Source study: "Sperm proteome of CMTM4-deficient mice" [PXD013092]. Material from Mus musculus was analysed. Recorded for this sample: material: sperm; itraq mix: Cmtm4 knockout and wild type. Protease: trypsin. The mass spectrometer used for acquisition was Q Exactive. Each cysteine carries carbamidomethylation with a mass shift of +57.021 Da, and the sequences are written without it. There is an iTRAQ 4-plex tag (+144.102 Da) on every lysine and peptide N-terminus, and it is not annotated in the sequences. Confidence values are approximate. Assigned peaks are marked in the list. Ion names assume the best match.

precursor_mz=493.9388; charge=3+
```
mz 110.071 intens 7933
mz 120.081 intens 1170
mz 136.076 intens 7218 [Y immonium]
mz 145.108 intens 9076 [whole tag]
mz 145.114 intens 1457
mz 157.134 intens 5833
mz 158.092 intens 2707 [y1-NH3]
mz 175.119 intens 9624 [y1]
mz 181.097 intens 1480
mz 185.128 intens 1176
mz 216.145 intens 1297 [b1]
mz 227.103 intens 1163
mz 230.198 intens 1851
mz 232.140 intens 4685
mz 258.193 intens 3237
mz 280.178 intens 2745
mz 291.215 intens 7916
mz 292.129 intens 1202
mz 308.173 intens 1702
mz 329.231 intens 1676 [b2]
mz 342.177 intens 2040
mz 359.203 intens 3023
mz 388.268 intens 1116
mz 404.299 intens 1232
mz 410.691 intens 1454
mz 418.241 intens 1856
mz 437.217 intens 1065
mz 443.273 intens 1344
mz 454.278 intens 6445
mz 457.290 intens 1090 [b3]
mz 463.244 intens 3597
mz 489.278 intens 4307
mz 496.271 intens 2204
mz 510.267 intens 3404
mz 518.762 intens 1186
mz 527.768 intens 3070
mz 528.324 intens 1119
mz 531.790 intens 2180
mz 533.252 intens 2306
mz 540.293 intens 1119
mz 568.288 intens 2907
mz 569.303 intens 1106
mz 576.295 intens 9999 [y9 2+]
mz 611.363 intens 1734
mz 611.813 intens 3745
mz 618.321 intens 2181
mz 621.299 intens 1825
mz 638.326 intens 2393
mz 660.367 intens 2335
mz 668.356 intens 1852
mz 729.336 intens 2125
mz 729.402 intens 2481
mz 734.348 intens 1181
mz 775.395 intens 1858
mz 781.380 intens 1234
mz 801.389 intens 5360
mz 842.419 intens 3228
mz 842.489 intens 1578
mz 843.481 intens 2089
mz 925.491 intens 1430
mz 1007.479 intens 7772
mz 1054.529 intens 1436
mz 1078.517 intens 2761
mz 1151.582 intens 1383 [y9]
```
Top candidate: AIQLEYSEARR, probability 98%
Cleavages seen: 4 of 10
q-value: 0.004
From protein: 26S proteasome non-ATPase regulatory subunit 3 (Psmd3, P14685)